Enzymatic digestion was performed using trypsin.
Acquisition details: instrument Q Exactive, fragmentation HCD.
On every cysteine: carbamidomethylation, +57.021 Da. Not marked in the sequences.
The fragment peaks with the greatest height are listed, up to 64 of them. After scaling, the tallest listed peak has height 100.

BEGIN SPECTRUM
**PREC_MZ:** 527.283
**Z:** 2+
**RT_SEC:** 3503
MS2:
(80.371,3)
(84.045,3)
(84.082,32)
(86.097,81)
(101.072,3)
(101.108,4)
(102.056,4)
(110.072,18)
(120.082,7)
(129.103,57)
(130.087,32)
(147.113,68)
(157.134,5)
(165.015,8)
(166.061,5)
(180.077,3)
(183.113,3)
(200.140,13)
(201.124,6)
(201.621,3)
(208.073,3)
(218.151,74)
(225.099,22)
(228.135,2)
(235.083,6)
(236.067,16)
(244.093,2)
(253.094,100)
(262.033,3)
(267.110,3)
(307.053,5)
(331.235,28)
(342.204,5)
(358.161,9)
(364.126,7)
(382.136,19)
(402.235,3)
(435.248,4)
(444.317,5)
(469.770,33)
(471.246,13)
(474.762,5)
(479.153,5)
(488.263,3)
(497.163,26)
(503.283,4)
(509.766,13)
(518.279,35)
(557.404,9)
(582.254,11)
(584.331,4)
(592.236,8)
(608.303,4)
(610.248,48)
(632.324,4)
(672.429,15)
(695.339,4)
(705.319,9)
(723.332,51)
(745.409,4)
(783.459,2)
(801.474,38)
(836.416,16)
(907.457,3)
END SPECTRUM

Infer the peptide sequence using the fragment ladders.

A precursor at m/z 527.283 with charge 2+ means a neutral mass of 1052.551 Da.

The y-ion series, read from the C-terminus, with a start of 19.018 (water plus a proton):
y1 147.113: +128.095 = K
y2 218.151: +71.038 = A
y3 331.235: +113.084 = L/I
y4 444.317: +113.082 = L/I
y5 557.404: +113.087 = L/I
y6 672.429: +115.025 = maybe D
y7 801.474: +129.045 = E
Delta mass, final y ion to intact peptide (MH+): 252.08 = a gap that could be D + H

b series from the N-terminal end, starting value H+ (1.007):
b2 253.094: +252.087 = a gap that could be D + H
b3 382.136: +129.042 = E
b4 497.163: +115.027 = maybe D
b5 610.248: +113.085 = L/I
b6 723.332: +113.084 = L/I
b7 836.416: +113.084 = L/I
b8 907.457: +71.041 = A
Beyond the last b ion, up to the whole peptide (MH+, less water): 128.09 = K

Sequence with mass gaps: [252.087 Da]E[115.027 Da]LLLAK. L is written for L/I.

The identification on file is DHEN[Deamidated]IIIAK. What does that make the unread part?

The gap of 252.087 is DH, calculated 252.086.
The gap of 115.027 is N[Deamidated], calculated 115.027.
Its calculated mass is 1052.550 Da, and the precursor gives 1052.551.

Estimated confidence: 0.99
Identified fragments: 253.094 (b2) | 86.097 (immonium L/I) | 218.151 (y2) | 147.113 (y1) | 129.103 (y1-H2O) | 723.332 (b6) | 610.248 (b5) | 801.474 (y7) | 518.279 (precursor-H2O²⁺) | 469.770 (y8²⁺) | 84.082 (immonium K-NH3) | 130.087 (y1-NH3) | 331.235 (y3) | 497.163 (b4) | 225.099 (a2) | 382.136 (b3) | 110.072 (immonium H) | 836.416 (b7) | 672.429 (y6) | 200.140 (y2-H2O) | 471.246 (EN[Deamidated]II internal) | 582.254 (a5) | 705.319 (b6-H2O) | 358.161 (EN[Deamidated]I internal) | 557.404 (y5) | 592.236 (b5-H2O) | 364.126 (b3-H2O) | 235.083 (b2-H2O) | 201.124 (y2-NH3) | 342.204 (N[Deamidated]II internal) | 444.317 (y4) | 479.153 (b4-H2O) | 695.339 (a6) | 101.108 (immonium K) | 102.056 (immonium E) | 84.045 (immonium E-H2O) | 267.110 (HE internal) | 907.457 (b8) | 783.459 (y7-H2O)